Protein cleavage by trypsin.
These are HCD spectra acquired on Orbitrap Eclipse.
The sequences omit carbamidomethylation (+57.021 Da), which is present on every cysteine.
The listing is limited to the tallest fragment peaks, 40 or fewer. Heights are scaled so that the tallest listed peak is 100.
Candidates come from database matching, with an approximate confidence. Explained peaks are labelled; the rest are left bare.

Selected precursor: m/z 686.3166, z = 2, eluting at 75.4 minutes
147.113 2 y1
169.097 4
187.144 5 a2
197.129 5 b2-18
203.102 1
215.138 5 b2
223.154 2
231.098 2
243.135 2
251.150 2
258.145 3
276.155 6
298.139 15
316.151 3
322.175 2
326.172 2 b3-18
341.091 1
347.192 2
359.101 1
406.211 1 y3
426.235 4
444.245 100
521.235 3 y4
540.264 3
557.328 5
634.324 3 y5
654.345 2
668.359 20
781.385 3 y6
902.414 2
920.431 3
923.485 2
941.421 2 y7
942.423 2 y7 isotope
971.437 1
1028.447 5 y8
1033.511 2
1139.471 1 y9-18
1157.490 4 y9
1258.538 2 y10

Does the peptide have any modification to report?
Nope.

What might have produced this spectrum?
1. LTESCFLDCVK (almost certain)